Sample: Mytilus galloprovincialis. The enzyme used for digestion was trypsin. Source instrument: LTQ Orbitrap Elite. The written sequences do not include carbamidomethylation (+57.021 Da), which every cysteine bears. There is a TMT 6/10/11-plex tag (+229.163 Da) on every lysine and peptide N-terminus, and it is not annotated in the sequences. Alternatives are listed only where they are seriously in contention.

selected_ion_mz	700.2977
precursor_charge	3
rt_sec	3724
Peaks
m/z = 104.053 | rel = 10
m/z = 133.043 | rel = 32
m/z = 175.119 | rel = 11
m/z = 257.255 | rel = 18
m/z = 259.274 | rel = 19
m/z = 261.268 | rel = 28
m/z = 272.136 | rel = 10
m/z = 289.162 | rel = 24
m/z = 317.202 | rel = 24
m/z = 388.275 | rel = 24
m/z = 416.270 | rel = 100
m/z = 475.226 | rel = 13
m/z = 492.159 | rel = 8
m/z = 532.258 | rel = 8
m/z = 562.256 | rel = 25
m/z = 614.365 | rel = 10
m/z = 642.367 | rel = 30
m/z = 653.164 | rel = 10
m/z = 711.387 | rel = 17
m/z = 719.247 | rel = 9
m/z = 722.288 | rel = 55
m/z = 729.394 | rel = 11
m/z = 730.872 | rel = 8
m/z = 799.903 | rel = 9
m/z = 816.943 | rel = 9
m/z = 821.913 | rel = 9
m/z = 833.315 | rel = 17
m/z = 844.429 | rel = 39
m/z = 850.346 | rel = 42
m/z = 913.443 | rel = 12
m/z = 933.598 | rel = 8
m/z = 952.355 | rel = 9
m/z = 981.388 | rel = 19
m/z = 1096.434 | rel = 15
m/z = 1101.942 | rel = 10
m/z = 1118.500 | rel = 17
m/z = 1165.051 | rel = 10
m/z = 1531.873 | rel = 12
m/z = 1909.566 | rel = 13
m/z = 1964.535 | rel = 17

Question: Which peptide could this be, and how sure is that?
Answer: SVPESDCNMQCSGENR
How sure: 0.99
Other possibilities: none

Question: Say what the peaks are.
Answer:
* 104.053 = imm(M)
* 133.043 = imm(C(cam))
* 175.119 = y1
* 272.136 = y2-NH3
* 289.162 = y2
* 317.202 = b1
* 388.275 = a2
* 416.270 = b2
* 475.226 = y4
* 562.256 = y5
* 642.367 = b4
* 711.387 = b5-H2O
* 722.288 = y6
* 729.394 = b5
* 833.315 = y7-NH3
* 844.429 = b6
* 850.346 = y7
* 981.388 = y8
* 1118.500 = b8

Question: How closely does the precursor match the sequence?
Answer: Calculated m/z: 700.2978; error: -0.2 ppm.